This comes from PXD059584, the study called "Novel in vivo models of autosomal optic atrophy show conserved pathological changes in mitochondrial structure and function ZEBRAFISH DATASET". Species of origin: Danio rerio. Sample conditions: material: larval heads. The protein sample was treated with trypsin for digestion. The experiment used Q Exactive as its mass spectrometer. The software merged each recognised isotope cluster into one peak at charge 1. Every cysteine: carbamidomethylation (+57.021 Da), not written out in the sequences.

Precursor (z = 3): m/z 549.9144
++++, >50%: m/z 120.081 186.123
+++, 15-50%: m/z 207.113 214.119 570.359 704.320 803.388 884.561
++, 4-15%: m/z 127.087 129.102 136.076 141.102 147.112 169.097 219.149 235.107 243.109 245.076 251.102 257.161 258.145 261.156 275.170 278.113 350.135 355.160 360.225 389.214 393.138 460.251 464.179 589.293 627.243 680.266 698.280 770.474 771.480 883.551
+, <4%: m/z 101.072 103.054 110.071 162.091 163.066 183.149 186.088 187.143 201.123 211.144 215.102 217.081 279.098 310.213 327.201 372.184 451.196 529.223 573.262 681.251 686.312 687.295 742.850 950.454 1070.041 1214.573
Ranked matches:
1. SFDYNAFVDEANQK: 99%
Modified residues: none
Molecular formula: C73H102N18O26
Calculated monoisotopic mass: 1646.7213 Da
Precursor error: +0.1 ppm
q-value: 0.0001
Order not fixed by the main ion series: S1-F2, Y4-N5
Ions assigned: y1 = 147.112, y2 = 275.170, y3 = 389.214, y4 = 460.251, y5 = 589.293, y6 = 704.320, y7 = 803.388, y8 = 950.454, b2 = 235.107, b3 = 350.135, b5 = 627.243, b6 = 698.280, y1-H2O = 129.102, y2-H2O = 257.161, y2-NH3 = 258.145, y3-NH3 = 372.184, y6-H2O = 686.312, y6-NH3 = 687.295, b6-H2O = 680.266, b6-NH3 = 681.251, a2 = 207.113, internal-NA = 186.088, internal-VD = 215.102, internal-DE-CO = 217.081, internal-NQ = 243.109, internal-DE = 245.076, internal-DY-CO = 251.102, internal-YN = 278.113, internal-DY = 279.098, internal-DYN = 393.138, internal-DYNA = 464.179, imm Q = 101.072, imm F = 120.081, imm Y = 136.076